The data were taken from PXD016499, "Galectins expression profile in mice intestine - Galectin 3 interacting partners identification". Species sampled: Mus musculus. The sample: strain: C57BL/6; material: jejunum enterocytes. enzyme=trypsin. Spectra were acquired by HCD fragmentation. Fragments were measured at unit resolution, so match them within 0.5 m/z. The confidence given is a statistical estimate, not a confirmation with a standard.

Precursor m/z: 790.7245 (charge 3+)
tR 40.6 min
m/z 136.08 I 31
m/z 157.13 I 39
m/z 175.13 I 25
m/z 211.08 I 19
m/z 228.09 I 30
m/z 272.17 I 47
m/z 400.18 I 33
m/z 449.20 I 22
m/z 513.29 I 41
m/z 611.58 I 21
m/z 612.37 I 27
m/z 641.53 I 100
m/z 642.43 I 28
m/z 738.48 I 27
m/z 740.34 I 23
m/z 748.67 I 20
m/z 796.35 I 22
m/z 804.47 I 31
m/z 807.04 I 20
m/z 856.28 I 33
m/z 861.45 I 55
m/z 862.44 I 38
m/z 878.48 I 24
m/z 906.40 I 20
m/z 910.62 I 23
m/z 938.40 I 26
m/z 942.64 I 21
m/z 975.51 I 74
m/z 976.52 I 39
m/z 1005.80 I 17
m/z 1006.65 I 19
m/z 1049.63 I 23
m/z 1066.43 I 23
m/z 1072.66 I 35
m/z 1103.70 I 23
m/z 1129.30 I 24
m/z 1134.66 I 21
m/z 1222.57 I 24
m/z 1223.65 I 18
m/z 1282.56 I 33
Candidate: INNQNRYYTDLNGYQIQPR, probability 0.99
Theoretical neutral mass: 2369.1513 Da | Explained intensity: 60% | Protein: Alpha-mannosidase 2 (Man2a1, P27046) | Taxon: Mus musculus | Residues whose order the peaks leave open: N3-R6, T9-D10, Y14-Q15
Peak annotations: 175.13 y1, 272.17 y2, 400.18 y3, 513.29 y4, 804.47 y6, 861.45 y7, 975.51 y8, 1129.30 y18++, 228.09 b2, 740.34 b6, 1066.43 b8, 1282.56 b10, 157.13 y1-H2O, 807.04 y13-H2O++, 211.08 b2-NH3, 641.53 y5 or b10++, 136.08 imm. Y, 862.44 y7 isotope, 976.52 y8 isotope